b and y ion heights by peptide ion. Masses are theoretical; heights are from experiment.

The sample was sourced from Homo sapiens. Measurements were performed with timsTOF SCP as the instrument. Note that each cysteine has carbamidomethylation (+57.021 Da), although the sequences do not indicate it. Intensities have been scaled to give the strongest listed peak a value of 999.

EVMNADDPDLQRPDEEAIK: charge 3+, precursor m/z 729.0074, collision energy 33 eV
m/z=229.118; int=192; ion=b2 | m/z=260.197; int=186; ion=y2 | m/z=331.234; int=216; ion=y3 | m/z=360.159; int=55; ion=b3 | m/z=460.277; int=136; ion=y4 | m/z=474.202; int=197; ion=b4 | m/z=479.254; int=217; ion=y8++ | m/z=543.283; int=133; ion=y9++
m/z=545.239; int=208; ion=b5 | m/z=589.319; int=177; ion=y5 | m/z=599.825; int=230; ion=y10++ | m/z=657.338; int=133; ion=y11++ | m/z=660.266; int=98; ion=b6 | m/z=704.346; int=146; ion=y6 | m/z=705.865; int=999; ion=y12++ | m/z=763.378; int=308; ion=y13++
m/z=775.293; int=160; ion=b7 | m/z=801.399; int=44; ion=y7 | m/z=820.892; int=966; ion=y14++ | m/z=856.410; int=608; ion=y15++ | m/z=913.432; int=521; ion=y16++ | m/z=978.952; int=710; ion=y17++ | m/z=1028.486; int=118; ion=y18++ | m/z=1085.559; int=111; ion=y9

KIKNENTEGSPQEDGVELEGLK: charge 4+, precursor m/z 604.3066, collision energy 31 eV
m/z=317.218; int=420; ion=y3 | m/z=370.281; int=589; ion=b3 | m/z=414.732; int=102; ion=b7++ | m/z=446.261; int=440; ion=y4 | m/z=479.254; int=487; ion=b8++ | m/z=480.256; int=681; ion=y9++ | m/z=507.764; int=999; ion=b9++ | m/z=551.280; int=733; ion=b10++
m/z=559.345; int=579; ion=y5 | m/z=599.807; int=630; ion=b11++ | m/z=608.806; int=983; ion=y11++ | m/z=613.367; int=169; ion=b5 | m/z=657.333; int=538; ion=y12++ | m/z=663.836; int=886; ion=b12++ | m/z=688.388; int=963; ion=y6 | m/z=727.410; int=312; ion=b6
m/z=728.357; int=471; ion=b13++ | m/z=785.871; int=625; ion=b14++ | m/z=787.456; int=497; ion=y7 | m/z=814.382; int=476; ion=b15++ | m/z=844.477; int=569; ion=y8 | m/z=928.437; int=461; ion=b17++ | m/z=957.500; int=292; ion=b8 | m/z=959.504; int=169; ion=y9
m/z=1014.521; int=302; ion=b9 | m/z=1088.547; int=271; ion=y10 | m/z=1101.553; int=425; ion=b10

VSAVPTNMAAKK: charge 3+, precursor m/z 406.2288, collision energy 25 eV
m/z=258.145; int=318; ion=b3 | m/z=346.245; int=437; ion=y3 | m/z=357.213; int=497; ion=b4 | m/z=417.282; int=403; ion=y4 | m/z=430.737; int=999; ion=y8++ | m/z=480.271; int=244; ion=y9++ | m/z=548.323; int=199; ion=y5 | m/z=559.305; int=358; ion=y11++
m/z=662.365; int=641; ion=y6 | m/z=669.357; int=209; ion=b7 | m/z=763.413; int=348; ion=y7 | m/z=860.466; int=50; ion=y8 | m/z=959.534; int=229; ion=y9

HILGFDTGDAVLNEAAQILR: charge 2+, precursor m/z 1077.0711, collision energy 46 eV
m/z=529.346; int=533; ion=y4 | m/z=568.324; int=741; ion=b5 | m/z=683.351; int=999; ion=b6 | m/z=784.399; int=691; ion=b7 | m/z=914.505; int=75; ion=y8 | m/z=1027.589; int=358; ion=y9 | m/z=1126.658; int=450; ion=y10

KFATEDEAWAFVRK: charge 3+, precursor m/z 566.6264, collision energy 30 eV
m/z=402.282; int=533; ion=y3 | m/z=411.187; int=999; ion=b7++ | m/z=549.351; int=340; ion=y4 | m/z=561.291; int=80; ion=y9++ | m/z=620.388; int=433; ion=y5 | m/z=692.325; int=333; ion=b6 | m/z=711.854; int=873; ion=y12++ | m/z=806.467; int=146; ion=y6
m/z=821.368; int=500; ion=b7 | m/z=892.405; int=586; ion=b8